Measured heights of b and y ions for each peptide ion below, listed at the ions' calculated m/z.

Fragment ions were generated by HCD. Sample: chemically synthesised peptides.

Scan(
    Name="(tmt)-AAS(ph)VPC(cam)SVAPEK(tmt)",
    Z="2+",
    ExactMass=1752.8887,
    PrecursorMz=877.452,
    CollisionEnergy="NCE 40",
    Mz=np.array([301.207, 372.244, 376.276, 505.318, 602.371, 673.408, 772.477, 859.509, 1019.539, 1116.592]),
    y=np.array([46, 34, 54, 7, 100, 37, 4, 6, 3, 21]),
    ann=["b1", "b2", "y1", "y2", "y3", "y4", "y5", "y6", "y7", "y8"]
)

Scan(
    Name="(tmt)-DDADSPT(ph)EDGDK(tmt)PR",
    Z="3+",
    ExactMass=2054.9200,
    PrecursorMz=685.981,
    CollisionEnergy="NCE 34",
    Mz=np.array([175.119, 272.172, 315.218, 345.197, 401.243, 458.756, 460.224, 523.277, 629.430, 646.288, 733.320, 801.478]),
    y=np.array([15, 18, 100, 7, 91, 28, 25, 24, 10, 89, 27, 7]),
    ann=["y1", "y2", "y3++", "b1", "y5++", "y6++", "b2", "y7++", "y3", "b4", "b5", "y5"]
)

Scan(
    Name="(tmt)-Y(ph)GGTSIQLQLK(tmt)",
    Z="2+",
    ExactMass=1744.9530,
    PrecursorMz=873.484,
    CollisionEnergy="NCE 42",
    Mz=np.array([376.276, 473.200, 489.360, 530.221, 587.243, 617.418, 688.290, 730.502, 775.323, 858.561, 888.407, 971.645, 1016.465, 1058.677, 1129.549, 1257.608]),
    y=np.array([100, 34, 44, 12, 15, 29, 11, 18, 14, 12, 11, 3, 36, 4, 9, 6]),
    ann=["y1", "b1", "y2", "b2", "b3", "y3", "b4", "y4", "b5", "y5", "b6", "y6", "b7", "y7", "b8", "b9"]
)

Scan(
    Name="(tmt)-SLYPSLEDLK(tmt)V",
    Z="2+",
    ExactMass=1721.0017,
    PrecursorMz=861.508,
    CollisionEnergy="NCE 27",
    Mz=np.array([317.202, 430.286, 475.344, 588.428, 593.350, 646.869, 690.402, 703.455, 777.434, 802.969, 832.498, 890.518, 945.582, 1019.561, 1032.614, 1129.667, 1134.588, 1247.672, 1292.730, 1405.814]),
    y=np.array([14, 33, 10, 52, 100, 4, 2, 9, 4, 48, 8, 5, 2, 5, 4, 66, 31, 4, 13, 5]),
    ann=["b1", "b2", "y2", "y3", "b3", "y9++", "b4", "y4", "b5", "b10++", "y5", "b6", "y6", "b7", "y7", "y8", "b8", "b9", "y9", "y10"]
)

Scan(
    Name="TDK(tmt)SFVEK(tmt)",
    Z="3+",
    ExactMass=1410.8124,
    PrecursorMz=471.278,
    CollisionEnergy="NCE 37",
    Mz=np.array([217.082, 287.674, 331.190, 376.276, 505.318, 574.340, 598.376, 604.387, 661.372, 751.455, 808.440, 838.487]),
    y=np.array([13, 10, 3, 75, 100, 19, 8, 84, 26, 10, 8, 4]),
    ann=["b2", "b3++", "b4++", "y1", "y2", "b3", "y6++", "y3", "b4", "y4", "b5", "y5"]
)

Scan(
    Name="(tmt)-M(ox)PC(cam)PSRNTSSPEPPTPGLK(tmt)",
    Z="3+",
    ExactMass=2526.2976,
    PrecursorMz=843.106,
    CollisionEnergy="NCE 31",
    Mz=np.array([322.221, 372.744, 376.276, 377.206, 421.271, 469.797, 487.741, 489.360, 546.381, 582.845, 595.286, 626.361, 634.289, 638.802, 643.434, 682.318, 744.482, 795.366, 818.374, 841.534, 892.419, 938.587, 942.943, 947.515, 1027.531, 1076.057, 1164.683, 1251.715, 1276.598, 1363.630, 1589.725]),
    y=np.array([7, 1, 12, 29, 2, 100, 3, 2, 4, 5, 1, 2, 2, 2, 43, 10, 7, 63, 1, 19, 1, 73, 12, 7, 2, 57, 8, 1, 2, 4, 11]),
    ann=["y4++", "y5++", "y1", "b1", "y6++", "y7++", "b6++", "y2", "y3", "y9++", "b8++", "y10++", "b3", "b9++", "y4", "b10++", "y5", "b12++", "b5", "y6", "b14++", "y7", "b15++", "y16++", "y17++", "y18++", "y9", "y10", "b9", "b10", "b12"]
)

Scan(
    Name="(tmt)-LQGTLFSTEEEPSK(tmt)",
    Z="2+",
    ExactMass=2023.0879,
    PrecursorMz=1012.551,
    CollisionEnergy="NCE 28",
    Mz=np.array([343.254, 376.276, 463.308, 471.313, 528.334, 560.361, 629.382, 689.403, 742.466, 818.446, 841.428, 889.534, 947.488, 976.567, 1048.536, 1077.614, 1135.568, 1206.657, 1282.636, 1335.699, 1395.720, 1464.742, 1496.768, 1553.790, 1648.827]),
    y=np.array([28, 15, 3, 24, 7, 100, 16, 18, 23, 12, 3, 20, 6, 9, 8, 4, 15, 7, 12, 9, 4, 20, 2, 5, 1]),
    ann=["b1", "y1", "y2", "b2", "b3", "y3", "b4", "y4", "b5", "y5", "y13++", "b6", "y6", "b7", "y7", "b8", "y8", "b9", "y9", "b10", "y10", "b11", "y11", "y12", "b13"]
)

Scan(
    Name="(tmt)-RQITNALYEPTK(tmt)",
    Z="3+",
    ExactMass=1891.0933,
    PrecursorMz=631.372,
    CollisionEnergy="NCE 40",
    Mz=np.array([193.639, 239.165, 257.669, 287.692, 314.211, 364.734, 376.276, 386.271, 421.756, 457.274, 477.323, 513.817, 514.330, 574.376, 595.348, 627.414, 659.869, 703.419, 728.462, 842.505, 866.482, 913.542, 979.566, 1026.626, 1189.689, 1318.732]),
    y=np.array([1, 1, 5, 15, 1, 6, 48, 6, 74, 69, 44, 36, 17, 100, 11, 2, 5, 14, 3, 18, 14, 26, 2, 16, 3, 3]),
    ann=["b1++", "y2++", "b2++", "y3++", "b3++", "b4++", "y1", "b1", "b5++", "b6++", "y2", "b7++", "b2", "y3", "b8++", "b3", "b9++", "y4", "b4", "b5", "y5", "b6", "y6", "b7", "b8", "b9"]
)

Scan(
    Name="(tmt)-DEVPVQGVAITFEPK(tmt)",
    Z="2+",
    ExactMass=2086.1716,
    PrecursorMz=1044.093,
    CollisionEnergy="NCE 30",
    Mz=np.array([345.197, 376.276, 473.328, 474.240, 573.308, 602.371, 670.361, 749.440, 757.943, 769.429, 850.487, 897.488, 954.509, 963.571, 1034.608, 1053.578, 1124.615, 1133.677, 1190.698, 1237.699, 1318.757, 1338.747, 1514.878, 1614.858]),
    y=np.array([15, 7, 100, 51, 80, 12, 5, 10, 1, 10, 17, 10, 6, 5, 9, 7, 6, 1, 5, 4, 2, 1, 8, 3]),
    ann=["b1", "y1", "y2", "b2", "b3", "y3", "b4", "y4", "y12++", "b5", "y5", "b6", "b7", "y6", "y7", "b8", "b9", "y8", "y9", "b10", "y10", "b11", "y12", "b13"]
)

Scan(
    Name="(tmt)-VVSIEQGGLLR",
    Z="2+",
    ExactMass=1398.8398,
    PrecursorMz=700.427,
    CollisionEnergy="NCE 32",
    Mz=np.array([288.203, 329.239, 401.287, 428.307, 458.309, 515.339, 628.423, 643.389, 757.466, 772.431, 885.524, 942.546, 972.547, 999.567, 1071.616, 1112.651, 1225.735]),
    y=np.array([4, 100, 2, 48, 4, 26, 18, 37, 35, 13, 17, 5, 30, 17, 44, 13, 9]),
    ann=["y2", "b1", "y3", "b2", "y4", "b3", "b4", "y6", "b5", "y7", "b6", "b7", "y9", "b8", "y10", "b9", "b10"]
)